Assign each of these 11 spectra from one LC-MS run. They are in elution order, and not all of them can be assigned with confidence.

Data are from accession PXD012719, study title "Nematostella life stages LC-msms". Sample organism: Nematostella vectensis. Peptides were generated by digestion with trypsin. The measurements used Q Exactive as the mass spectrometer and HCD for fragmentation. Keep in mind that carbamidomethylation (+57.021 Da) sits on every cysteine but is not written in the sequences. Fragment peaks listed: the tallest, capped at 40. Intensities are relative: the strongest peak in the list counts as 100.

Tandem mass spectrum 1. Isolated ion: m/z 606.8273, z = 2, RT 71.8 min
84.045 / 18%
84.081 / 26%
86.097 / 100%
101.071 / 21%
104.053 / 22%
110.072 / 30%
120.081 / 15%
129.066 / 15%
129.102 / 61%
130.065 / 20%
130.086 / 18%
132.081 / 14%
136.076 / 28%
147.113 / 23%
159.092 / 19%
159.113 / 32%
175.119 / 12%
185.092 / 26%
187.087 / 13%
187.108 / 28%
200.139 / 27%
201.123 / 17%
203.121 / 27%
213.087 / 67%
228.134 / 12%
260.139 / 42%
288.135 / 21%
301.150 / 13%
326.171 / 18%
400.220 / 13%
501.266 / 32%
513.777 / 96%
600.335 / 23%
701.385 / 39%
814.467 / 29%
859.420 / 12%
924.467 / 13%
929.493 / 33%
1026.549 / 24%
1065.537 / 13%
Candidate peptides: {"VSPDLTVTVN[Ammonia-loss]GK": "75%"}
Peaks accounted for: 84.081 = immonium K-NH3, 86.097 = immonium L/I, 129.102 = y1-H2O+, 130.086 = y1-NH3+, 147.113 = y1+, 159.113 = a2+, 185.092 = int SP, 187.108 = b2+, 201.123 = int TV, 213.087 = int PD, 301.150 = y3+, 326.171 = int PDL, 400.220 = y4+, 501.266 = y5+, 513.777 = y10++, 600.335 = y6+, 701.385 = y7+, 814.467 = y8+, 929.493 = y9+, 1026.549 = y10+

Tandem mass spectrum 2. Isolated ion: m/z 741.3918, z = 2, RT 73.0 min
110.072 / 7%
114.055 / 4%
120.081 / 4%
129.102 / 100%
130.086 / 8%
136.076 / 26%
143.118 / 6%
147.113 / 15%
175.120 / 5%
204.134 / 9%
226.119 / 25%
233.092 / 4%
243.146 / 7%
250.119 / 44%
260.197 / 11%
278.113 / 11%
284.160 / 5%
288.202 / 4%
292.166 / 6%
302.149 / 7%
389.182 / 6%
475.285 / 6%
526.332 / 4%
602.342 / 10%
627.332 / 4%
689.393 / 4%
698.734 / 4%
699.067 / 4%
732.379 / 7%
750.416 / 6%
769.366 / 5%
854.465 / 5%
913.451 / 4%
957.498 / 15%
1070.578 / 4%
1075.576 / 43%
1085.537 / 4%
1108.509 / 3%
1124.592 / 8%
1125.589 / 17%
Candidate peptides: {"NYKPLDFQGTLGK at M+1": "99%"}
Modifications: none | Species: Nematostella vectensis
Peaks accounted for: 120.081 = immonium F, 129.102 = y1-H2O+, 130.086 = y1-NH3+, 136.076 = immonium Y, 147.113 = y1+, 204.134 = y2+, 250.119 = a2+, 278.113 = b2+, 292.166 = int YK, 389.182 = b3-NH3+, 475.285 = y5+, 602.342 = y11++, 732.379 = p-NH3++, 750.416 = y7+, 1075.576 = y10+

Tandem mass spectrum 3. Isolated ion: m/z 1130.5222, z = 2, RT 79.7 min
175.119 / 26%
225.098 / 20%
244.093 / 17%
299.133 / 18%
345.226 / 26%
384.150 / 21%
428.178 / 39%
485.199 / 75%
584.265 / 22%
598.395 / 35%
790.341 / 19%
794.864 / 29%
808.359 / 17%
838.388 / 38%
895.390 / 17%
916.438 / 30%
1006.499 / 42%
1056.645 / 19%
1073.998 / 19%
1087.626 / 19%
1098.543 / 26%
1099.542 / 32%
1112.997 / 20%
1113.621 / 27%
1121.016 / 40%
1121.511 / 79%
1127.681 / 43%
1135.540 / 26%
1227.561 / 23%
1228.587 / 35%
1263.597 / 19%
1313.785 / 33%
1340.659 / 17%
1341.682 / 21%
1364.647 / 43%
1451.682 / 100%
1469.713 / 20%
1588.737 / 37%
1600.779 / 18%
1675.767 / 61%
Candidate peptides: {"[Carbamyl]-AANEGVSHSTQESESNMLGLR": "25%"}
Peaks accounted for: 175.119 = y1+, 225.098 = int SH, 244.093 = int NE, 345.226 = y3+, 838.388 = y15++, 916.438 = y17++, 1006.499 = y9+, 1121.511 = p-H2O++, 1135.540 = y10+, 1263.597 = y11+, 1364.647 = y12+, 1451.682 = y13+, 1588.737 = y14+, 1675.767 = y15+

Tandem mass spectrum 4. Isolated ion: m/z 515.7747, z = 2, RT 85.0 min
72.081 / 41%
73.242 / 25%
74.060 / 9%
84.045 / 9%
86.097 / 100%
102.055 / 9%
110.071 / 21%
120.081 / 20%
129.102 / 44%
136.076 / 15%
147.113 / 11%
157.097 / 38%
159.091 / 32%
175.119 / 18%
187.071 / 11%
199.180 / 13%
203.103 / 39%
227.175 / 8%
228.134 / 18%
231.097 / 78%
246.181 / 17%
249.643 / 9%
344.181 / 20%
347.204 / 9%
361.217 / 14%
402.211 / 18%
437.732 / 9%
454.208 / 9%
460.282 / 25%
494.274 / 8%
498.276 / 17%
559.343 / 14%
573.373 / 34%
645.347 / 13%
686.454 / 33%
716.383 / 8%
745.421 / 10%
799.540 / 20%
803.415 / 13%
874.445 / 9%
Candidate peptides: {"[Carbamyl]-LASAFHVSR": "85%"}
Modifications: carbamylation on the N-terminus | Species: Nematostella vectensis
Peaks accounted for: 72.081 = immonium V, 86.097 = immonium L/I, 110.071 = immonium H, 120.081 = immonium F, 129.102 = a1+, 157.097 = b1+, 175.119 = y1+, 228.134 = b2+, 249.643 = y4++, 361.217 = y3+, 402.211 = y7++, 437.732 = y8++, 498.276 = y4+, 645.347 = y5+, 716.383 = y6+, 803.415 = y7+, 874.445 = y8+

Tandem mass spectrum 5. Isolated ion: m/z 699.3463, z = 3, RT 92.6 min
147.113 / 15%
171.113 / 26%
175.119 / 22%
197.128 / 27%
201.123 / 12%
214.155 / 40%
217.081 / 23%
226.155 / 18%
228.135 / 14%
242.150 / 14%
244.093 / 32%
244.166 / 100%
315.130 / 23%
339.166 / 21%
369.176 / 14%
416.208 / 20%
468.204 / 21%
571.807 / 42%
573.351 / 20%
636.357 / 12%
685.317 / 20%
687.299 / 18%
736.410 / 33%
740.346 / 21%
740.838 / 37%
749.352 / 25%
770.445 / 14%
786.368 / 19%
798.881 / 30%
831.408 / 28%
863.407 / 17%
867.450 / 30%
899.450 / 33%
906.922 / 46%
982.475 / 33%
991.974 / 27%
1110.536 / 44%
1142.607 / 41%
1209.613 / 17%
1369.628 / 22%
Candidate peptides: none found

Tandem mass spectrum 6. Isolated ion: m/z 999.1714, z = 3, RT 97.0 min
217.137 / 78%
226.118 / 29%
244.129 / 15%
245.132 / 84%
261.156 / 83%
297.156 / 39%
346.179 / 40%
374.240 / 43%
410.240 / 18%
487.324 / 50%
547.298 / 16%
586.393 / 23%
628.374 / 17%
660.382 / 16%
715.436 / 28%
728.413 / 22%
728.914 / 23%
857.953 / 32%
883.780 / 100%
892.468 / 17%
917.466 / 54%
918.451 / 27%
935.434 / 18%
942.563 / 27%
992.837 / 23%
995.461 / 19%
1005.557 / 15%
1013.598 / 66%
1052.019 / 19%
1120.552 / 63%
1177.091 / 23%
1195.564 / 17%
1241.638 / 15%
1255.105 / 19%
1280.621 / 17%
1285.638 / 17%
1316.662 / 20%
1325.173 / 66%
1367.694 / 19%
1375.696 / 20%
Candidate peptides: {"LMTPAQIHICDGSDAENKANIEVLLNK at M+1": "99%"}
Modifications: only the fixed ones | Species: Nematostella vectensis
Peaks accounted for: 217.137 = a2+, 244.129 = y2-NH3+, 245.132 = b2+, 261.156 = y2+, 297.156 = int PAQ, 346.179 = b3+, 374.240 = y3+, 410.240 = int PAQI, 487.324 = y4+, 547.298 = int PAQIH, 586.393 = y5+, 628.374 = y11++, 660.382 = int PAQIHI, 715.436 = y6+, 728.413 = y13++, 728.914 = y13++ 13C, 857.953 = y16++, 883.780 = y24+++, 892.468 = b8+, 917.466 = y25+++, 942.563 = y8+, 992.837 = p-H2O+++, 1005.557 = b9+, 1013.598 = y9+, 1052.019 = y19++, 1120.552 = y20++, 1177.091 = y21++, 1280.621 = b11+, 1316.662 = y24-NH3++, 1325.173 = y24++, 1375.696 = y25++

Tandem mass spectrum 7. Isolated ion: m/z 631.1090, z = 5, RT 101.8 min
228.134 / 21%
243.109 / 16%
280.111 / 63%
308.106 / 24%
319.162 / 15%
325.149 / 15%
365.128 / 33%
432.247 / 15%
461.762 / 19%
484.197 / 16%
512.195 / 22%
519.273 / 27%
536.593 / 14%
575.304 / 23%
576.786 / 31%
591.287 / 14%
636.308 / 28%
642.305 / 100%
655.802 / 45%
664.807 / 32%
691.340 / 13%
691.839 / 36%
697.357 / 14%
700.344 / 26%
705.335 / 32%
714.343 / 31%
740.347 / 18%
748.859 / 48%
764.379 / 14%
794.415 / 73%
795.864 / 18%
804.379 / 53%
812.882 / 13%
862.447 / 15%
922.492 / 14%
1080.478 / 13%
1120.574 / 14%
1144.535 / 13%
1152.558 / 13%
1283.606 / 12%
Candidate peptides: {"CFGFITFRDPSVVQNVMDDKPHQLDGK at M+1": "98%"}
Modifications: only the fixed ones
Peaks accounted for: 228.134 = int VQ, 243.109 = int QN, 280.111 = a2+, 308.106 = b2+, 319.162 = y3+, 365.128 = b3+, 432.247 = y4+, 461.762 = y8++, 484.197 = a4+, 512.195 = b4+, 519.273 = y9++, 576.786 = y10++, 591.287 = int PHQLD, 642.305 = y11++, 655.802 = b11-H2O++, 664.807 = b11++, 691.839 = y12++, 697.357 = y6+, 705.335 = b12-H2O++, 714.343 = b12++, 740.347 = y13-NH3++, 748.859 = y13++, 794.415 = y7+, 804.379 = y14-NH3++, 812.882 = y14++, 1144.535 = b9+, 1152.558 = y10+, 1283.606 = y11+

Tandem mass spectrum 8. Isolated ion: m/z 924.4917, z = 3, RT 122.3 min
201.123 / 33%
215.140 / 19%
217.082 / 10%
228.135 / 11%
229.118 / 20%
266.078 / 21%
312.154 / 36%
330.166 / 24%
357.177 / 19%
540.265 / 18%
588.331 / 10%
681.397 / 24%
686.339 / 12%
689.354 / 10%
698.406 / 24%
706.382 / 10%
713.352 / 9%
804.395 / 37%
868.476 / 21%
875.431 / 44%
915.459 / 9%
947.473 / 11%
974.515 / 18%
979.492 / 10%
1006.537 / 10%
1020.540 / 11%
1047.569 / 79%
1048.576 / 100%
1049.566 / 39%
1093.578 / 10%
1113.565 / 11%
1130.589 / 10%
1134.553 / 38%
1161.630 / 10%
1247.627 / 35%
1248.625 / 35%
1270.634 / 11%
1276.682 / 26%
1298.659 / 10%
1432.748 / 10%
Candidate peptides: {"KVDELLDGNKLNAIICVAGGWAGGTAK at M+1": "85%"}
Modifications: only the fixed ones | Species: Nematostella vectensis
Peaks accounted for: 201.123 = y2-NH3+, 228.135 = int VAG, 698.406 = b6+, 804.395 = y9+, 875.431 = y10+, 974.515 = y11+, 1093.578 = y22++, 1134.553 = y12+, 1247.627 = y13+, 1248.625 = y13+ 13C

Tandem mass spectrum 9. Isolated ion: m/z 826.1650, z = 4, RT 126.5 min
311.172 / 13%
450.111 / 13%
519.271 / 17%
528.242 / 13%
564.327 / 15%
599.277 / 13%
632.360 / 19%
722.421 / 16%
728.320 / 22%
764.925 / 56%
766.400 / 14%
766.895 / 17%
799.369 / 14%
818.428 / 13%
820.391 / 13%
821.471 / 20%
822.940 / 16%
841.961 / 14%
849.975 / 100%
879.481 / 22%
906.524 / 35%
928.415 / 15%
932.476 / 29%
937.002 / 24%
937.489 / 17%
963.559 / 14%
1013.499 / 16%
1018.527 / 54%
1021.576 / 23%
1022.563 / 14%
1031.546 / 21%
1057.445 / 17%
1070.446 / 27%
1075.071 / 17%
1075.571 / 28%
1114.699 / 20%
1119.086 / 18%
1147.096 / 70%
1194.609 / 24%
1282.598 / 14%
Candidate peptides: {"AQQEAAEAEEMATELGLGNNEGSLQSLILKR at M+1": "90%"}
Modifications: none | Species: Nematostella vectensis
Peaks accounted for: 528.242 = b5+, 599.277 = b6+, 728.320 = b7+, 764.925 = y14++, 799.369 = b8+, 821.471 = y15++, 849.975 = y16++, 906.524 = y17++, 928.415 = b9+, 1021.576 = y19++, 1057.445 = b10+, 1114.699 = y10+

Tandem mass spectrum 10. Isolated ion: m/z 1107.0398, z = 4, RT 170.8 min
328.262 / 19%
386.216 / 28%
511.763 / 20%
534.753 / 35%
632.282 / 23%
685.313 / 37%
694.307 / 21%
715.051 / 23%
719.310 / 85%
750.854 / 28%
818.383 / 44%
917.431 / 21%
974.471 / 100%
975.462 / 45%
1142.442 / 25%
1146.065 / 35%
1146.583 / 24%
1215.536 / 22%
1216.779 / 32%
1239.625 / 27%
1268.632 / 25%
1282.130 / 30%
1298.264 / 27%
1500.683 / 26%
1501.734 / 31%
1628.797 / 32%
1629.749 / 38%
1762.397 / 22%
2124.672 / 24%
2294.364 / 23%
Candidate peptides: {"HAWTFNETVETAISCLSSVLSADFKPSELEVGVVSMDNPR at M+2": "90%"}
Modifications: only the fixed ones | Species: Nematostella vectensis
Peaks accounted for: 386.216 = y3+, 534.753 = b9-H2O++, 632.282 = y5+, 685.313 = b12-H2O++, 694.307 = b12++, 719.310 = y6+, 750.854 = b13++, 818.383 = y7+, 917.431 = y8+, 974.471 = y9+, 1215.536 = b10+, 1282.130 = y24++, 1500.683 = b13+, 1628.797 = y15+

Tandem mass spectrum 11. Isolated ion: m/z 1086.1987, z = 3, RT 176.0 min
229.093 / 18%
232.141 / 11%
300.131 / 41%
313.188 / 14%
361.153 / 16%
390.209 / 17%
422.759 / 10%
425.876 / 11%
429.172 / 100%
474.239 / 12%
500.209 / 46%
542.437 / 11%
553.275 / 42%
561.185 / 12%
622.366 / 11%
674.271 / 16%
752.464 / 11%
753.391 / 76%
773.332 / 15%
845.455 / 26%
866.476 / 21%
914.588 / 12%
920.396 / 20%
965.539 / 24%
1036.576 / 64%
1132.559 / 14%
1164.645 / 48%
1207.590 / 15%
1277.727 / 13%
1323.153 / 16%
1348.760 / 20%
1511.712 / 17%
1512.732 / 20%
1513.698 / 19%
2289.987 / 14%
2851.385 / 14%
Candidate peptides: {"MTQIMFETFNSPAM[Oxidation]YVAIQAVLSLYASGR at M+1": "50%", "MTQIM[Oxidation]FETFNSPAMYVAIQAVLSLYASGR at M+1": "30%", "MTQIM[Oxidation]FETFN[Deamidated]SPAMYVAIQAVLSLYASGR": "10%"}
Peaks accounted for for the first candidate: 232.141 = y2+, 313.188 = int AIQ, 361.153 = b3+, 390.209 = y4+, 474.239 = b4+, 553.275 = y5+, 753.391 = y7+, 866.476 = y8+, 965.539 = y9+, 1036.576 = y10+, 1164.645 = y11+, 1277.727 = y12+, 1348.760 = y13+